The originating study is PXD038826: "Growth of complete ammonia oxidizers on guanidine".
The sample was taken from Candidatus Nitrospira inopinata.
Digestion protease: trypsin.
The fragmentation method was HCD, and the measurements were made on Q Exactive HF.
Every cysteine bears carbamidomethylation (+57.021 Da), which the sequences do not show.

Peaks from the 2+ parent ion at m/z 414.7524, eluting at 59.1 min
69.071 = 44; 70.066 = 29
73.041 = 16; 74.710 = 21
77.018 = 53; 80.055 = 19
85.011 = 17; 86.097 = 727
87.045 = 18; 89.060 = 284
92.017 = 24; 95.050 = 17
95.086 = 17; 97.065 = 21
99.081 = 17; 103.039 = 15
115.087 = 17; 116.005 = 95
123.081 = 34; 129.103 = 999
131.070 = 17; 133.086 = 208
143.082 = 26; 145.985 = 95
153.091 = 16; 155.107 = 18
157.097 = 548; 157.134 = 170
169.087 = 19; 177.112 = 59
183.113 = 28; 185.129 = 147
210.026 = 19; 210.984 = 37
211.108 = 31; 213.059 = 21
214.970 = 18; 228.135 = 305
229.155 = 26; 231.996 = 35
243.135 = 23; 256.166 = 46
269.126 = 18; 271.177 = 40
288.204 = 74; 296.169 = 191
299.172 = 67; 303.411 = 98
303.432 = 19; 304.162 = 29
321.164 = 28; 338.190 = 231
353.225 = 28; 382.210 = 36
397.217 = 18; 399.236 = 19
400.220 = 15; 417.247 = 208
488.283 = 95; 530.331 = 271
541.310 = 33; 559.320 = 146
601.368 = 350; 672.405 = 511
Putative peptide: (+43.01)-IAALERL
Confidence: 80%
Not ruled out: (+43.01)-IAAIERL (5%)
Precursor neutral mass: 827.490 Da
Peak annotations for the leading candidate: 129.103 -> a1 | 86.097 -> Imm-L/I | 157.097 -> b1 | 672.405 -> y6 | 601.368 -> y5 | 228.135 -> b2 | 530.331 -> y4 | 417.247 -> y3 | 157.134 -> internal AL-28 | 185.129 -> internal AL | 288.204 -> y2 | 299.172 -> b3 | 256.166 -> internal AAL | 271.177 -> a3 | 143.082 -> internal AA | 243.135 -> internal LE | 399.236 -> y3-18 | 115.087 -> internal AA-28 | 400.220 -> y3-17